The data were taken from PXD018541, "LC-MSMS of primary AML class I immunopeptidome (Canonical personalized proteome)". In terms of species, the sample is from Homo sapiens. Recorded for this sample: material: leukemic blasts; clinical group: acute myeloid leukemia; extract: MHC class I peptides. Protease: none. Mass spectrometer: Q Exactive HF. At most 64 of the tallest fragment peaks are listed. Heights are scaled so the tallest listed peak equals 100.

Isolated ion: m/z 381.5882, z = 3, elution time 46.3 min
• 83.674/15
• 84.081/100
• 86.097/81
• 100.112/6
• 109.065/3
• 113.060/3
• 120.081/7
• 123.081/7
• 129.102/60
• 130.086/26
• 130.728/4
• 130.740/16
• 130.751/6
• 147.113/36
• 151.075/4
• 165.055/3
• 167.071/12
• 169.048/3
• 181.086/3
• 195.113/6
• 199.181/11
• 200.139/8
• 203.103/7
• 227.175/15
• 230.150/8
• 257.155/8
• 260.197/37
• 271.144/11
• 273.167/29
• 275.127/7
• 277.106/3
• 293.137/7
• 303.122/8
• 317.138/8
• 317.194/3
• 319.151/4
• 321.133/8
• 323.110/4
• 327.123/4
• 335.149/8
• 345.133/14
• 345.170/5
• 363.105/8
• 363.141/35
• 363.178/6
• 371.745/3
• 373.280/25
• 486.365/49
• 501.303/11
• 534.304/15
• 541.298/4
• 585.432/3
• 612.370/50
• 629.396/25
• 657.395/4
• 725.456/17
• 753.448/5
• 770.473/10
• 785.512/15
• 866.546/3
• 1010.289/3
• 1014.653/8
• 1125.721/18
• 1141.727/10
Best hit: KTKEAVLLLK - confident, 99%
Elemental formula: C53H99N13O14; Bond coverage: 8 of 9; Taxon: Homo sapiens; Precursor neutral mass: 1141.743 Da
Labelled peaks: immonium K-NH3 at 84.081, immonium L/I at 86.097, y1-H2O at 129.102, y1-NH3 at 130.086, y1 at 147.113, b2 at 230.150, y2 at 260.197, y3 at 373.280, y4 at 486.365, b5-NH3 at 541.298, y5 at 585.432, a6 at 629.396, b6 at 657.395, b7-NH3 at 753.448, b7 at 770.473, y7 at 785.512, y9 at 1014.653